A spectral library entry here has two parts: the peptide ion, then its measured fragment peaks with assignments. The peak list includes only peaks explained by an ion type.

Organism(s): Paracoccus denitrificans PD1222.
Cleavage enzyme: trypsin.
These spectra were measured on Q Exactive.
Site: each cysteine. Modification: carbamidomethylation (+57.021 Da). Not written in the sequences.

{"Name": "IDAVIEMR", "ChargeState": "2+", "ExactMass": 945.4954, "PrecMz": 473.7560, "peakList": [[72.082, 277, "V immonium"], [84.045, 31, "E-18 immonium"], [86.097, 999, "L/I immonium"], [102.056, 41, "E immonium"], [104.053, 15, "M immonium"], [112.087, 13, "R-17 immonium"], [143.118, 66, "internal AV-28"], [159.077, 33, "internal DA-28"], [171.113, 25, "internal AV"], [175.119, 103, "y1"], [185.165, 223, "internal VI-28"], [187.071, 27, "internal DA"], [201.124, 11, "a2"], [213.160, 63, "internal VI"], [229.118, 65, "b2"], [243.134, 38, "internal IE"], [272.160, 12, "a3"], [286.142, 39, "internal DAV"], [300.156, 14, "b3"], [306.160, 72, "y2"], [435.203, 30, "y3"], [548.289, 86, "y4"], [647.356, 59, "y5"], [718.387, 50, "y6"], [833.419, 176, "y7"]]}
ID confidence: 99%

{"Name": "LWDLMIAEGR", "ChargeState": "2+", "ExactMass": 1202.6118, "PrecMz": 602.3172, "peakList": [[84.045, 32, "E-18 immonium"], [86.097, 999, "L/I immonium"], [102.055, 34, "E immonium"], [159.092, 84, "W immonium"], [175.119, 144, "y1"], [232.141, 117, "y2"], [245.132, 30, "internal LM"], [272.176, 188, "a2"], [300.171, 123, "b2"], [302.114, 75, "internal WD"], [360.159, 19, "internal DLM"], [361.183, 35, "y3"], [415.198, 208, "b3"], [432.221, 137, "y4"], [473.244, 18, "internal DLMI"], [528.281, 35, "b4"], [537.260, 26, "y9-17^2"], [545.306, 201, "y5"], [676.346, 218, "y6"], [789.431, 158, "y7"], [904.457, 404, "y8"]]}
ID confidence: 90%

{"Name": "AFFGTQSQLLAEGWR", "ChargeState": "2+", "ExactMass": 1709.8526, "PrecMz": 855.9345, "peakList": [[120.081, 999, "F immonium"], [141.067, 29, "internal GT-18"], [158.093, 34, "y1-17"], [159.077, 38, "internal GT"], [159.092, 31, "W immonium"], [175.119, 313, "y1"], [191.118, 513, "a2"], [205.097, 104, "internal FG"], [212.103, 78, "internal TQ-18"], [216.097, 81, "internal QS"], [219.113, 560, "b2"], [230.114, 44, "internal TQ"], [288.135, 164, "internal FGT-18"], [295.145, 28, "internal FF"], [306.145, 115, "internal FGT"], [352.165, 29, "internal FFG"], [361.199, 42, "y2"], [366.182, 34, "b3"], [418.222, 434, "y3"], [423.202, 40, "b4"], [434.207, 45, "internal FGTQ"], [506.237, 63, "b5-18"], [524.255, 32, "b5"], [547.264, 280, "y4"], [618.301, 630, "y5"], [635.837, 27, "y11-18^2"], [636.330, 31, "y11-17^2"], [731.384, 434, "y6"], [738.371, 41, "y13-17^2"], [844.468, 375, "y7"], [972.529, 304, "y8"], [1042.541, 43, "y9-17"], [1059.560, 816, "y9"], [1169.603, 40, "y10-18"], [1170.590, 120, "y10-17"], [1187.621, 309, "y10"], [1288.662, 140, "y11"], [1328.666, 80, "y12-17"], [1345.690, 459, "y12"]]}
ID confidence: 99%

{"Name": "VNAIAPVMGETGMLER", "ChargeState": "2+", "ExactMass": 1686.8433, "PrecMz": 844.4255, "peakList": [[141.103, 24, "internal AP-28"], [157.134, 39, "internal AI-28"], [169.098, 42, "internal AP"], [169.134, 73, "internal PV-28"], [175.119, 105, "y1"], [185.129, 76, "internal AI"], [186.088, 95, "internal NA"], [197.093, 36, "b2-17"], [197.129, 102, "internal PV"], [214.119, 437, "b2"], [256.166, 24, "internal AIA"], [285.156, 876, "b3"], [299.172, 202, "internal NAI"], [353.221, 102, "internal AIAP"], [370.209, 121, "internal NAIA"], [370.247, 80, "a4"], [398.241, 89, "b4"], [441.281, 39, "a5"], [469.278, 30, "b5"], [610.294, 104, "y11^2"], [706.354, 45, "y6"], [1023.466, 184, "y9"], [1122.537, 45, "y10"], [1219.583, 999, "y11"], [1290.624, 430, "y12"], [1403.715, 30, "y13"]]}
ID confidence: 99%

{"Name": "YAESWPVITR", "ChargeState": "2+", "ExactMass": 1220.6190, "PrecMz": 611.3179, "peakList": [[86.097, 189, "L/I immonium"], [102.056, 83, "E immonium"], [136.076, 869, "Y immonium"], [159.092, 174, "W immonium"], [169.134, 21, "internal PV-28"], [173.092, 21, "internal AE-28"], [175.119, 115, "y1"], [197.129, 46, "internal PV"], [199.072, 56, "internal ES-18"], [201.087, 73, "internal AE"], [207.113, 658, "a2"], [217.083, 48, "internal ES"], [235.108, 519, "b2"], [246.124, 28, "internal SW-28"], [270.109, 32, "internal AES-18"], [274.119, 61, "internal SW"], [276.167, 73, "y2"], [288.118, 44, "internal AES"], [293.190, 87, "y5^2"], [310.213, 22, "internal PVI"], [364.150, 100, "b3"], [389.251, 63, "y3"], [433.171, 41, "b4-18"], [451.186, 38, "b4"], [488.316, 37, "y4"], [568.349, 45, "y5-17"], [585.373, 999, "y5"], [619.253, 33, "b5-18"], [771.454, 209, "y6"], [858.484, 334, "y7"], [969.519, 52, "y8-18"], [987.527, 302, "y8"], [1058.565, 116, "y9"]]}
ID confidence: 99%